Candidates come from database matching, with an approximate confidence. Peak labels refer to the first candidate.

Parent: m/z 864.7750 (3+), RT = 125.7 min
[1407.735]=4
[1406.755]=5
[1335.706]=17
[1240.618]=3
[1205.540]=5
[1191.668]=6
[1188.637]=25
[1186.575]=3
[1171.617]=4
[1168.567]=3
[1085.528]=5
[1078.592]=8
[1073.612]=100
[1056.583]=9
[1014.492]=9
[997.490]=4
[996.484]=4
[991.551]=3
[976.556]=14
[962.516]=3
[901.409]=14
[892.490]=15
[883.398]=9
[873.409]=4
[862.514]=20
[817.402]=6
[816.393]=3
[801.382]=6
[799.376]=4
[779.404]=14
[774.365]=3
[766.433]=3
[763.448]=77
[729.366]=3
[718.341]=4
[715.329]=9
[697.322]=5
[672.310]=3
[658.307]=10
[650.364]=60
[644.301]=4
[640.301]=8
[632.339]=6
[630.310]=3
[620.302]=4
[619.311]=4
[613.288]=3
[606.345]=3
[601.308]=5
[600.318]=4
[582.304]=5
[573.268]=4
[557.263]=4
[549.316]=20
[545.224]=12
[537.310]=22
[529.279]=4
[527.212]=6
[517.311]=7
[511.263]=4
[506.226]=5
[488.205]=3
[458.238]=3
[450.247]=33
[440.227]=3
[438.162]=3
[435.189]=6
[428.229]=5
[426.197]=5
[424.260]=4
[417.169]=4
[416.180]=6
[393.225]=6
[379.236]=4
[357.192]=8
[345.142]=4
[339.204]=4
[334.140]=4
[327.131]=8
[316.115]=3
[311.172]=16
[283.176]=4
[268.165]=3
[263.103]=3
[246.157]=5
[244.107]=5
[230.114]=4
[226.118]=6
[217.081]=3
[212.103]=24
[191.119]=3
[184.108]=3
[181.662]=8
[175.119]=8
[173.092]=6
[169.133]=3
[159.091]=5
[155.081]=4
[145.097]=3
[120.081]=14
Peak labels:
| m/z | ion |
|---|---|
| 175.119 | y1 |
| 246.157 | y2 |
| 393.225 | y3 |
| 450.247 | y4 |
| 549.316 | y5 |
| 650.364 | y6 |
| 763.448 | y7 |
| 862.514 | y8 |
| 976.556 | y9 |
| 1073.612 | y10 |
| 537.310 | y10^2 |
| 1188.637 | y11 |
| 1335.706 | y12 |
| 1406.755 | y13 |
| 230.114 | b3 |
| 345.142 | b4 |
| 416.180 | b5 |
| 545.224 | b6 |
| 658.307 | b7 |
| 715.329 | b8 |
| 901.409 | b9 |
| 1014.492 | b10 |
| 1085.528 | b11 |
| 1186.575 | b12 |
| 1056.583 | y10-NH3 |
| 1171.617 | y11-NH3 |
| 212.103 | b3-H2O |
| 327.131 | b4-H2O |
| 527.212 | b6-H2O |
| 640.301 | b7-H2O |
| 697.322 | b8-H2O |
| 883.398 | b9-H2O |
| 996.484 | b10-H2O |
| 1168.567 | b12-H2O |
| 630.310 | a7 |
| 873.409 | a9 |
| 145.097 | AT-CO internal |
| 155.081 | AT-H2O internal |
| 173.092 | AT internal |
| 217.081 | TD internal |
| 244.107 | GW internal |
| 263.103 | FD internal |
| 311.172 | PNV internal |
| 316.115 | DAE internal |
| 334.140 | AFD internal |
| 357.192 | LGW internal |
| 424.260 | PNVL internal |
| 426.197 | DPNV internal |
| 428.229 | GWIA internal |
| 435.189 | TAFD internal |
| 120.081 | immonium F |
| 159.091 | immonium W |
| 997.490 | b10-H2O M+1 |
Sequences that fit:
* GATDAELGWIATAFDPNVLTVGFAR: near certain, 99%
Molecular formula: C118H178N30O36 | Calculated monoisotopic mass: 2591.3020 Da | Intensity explained: 76% | From protein: Glycogen phosphorylase (glgP, P9WMW1) | Order taken from the database: G1-T3

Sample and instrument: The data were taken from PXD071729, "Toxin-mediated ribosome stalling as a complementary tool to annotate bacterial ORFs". Organism: Mycobacterium tuberculosis H37Rv. Enzyme used for proteolysis: trypsin. Instrument for these spectra: Orbitrap Eclipse.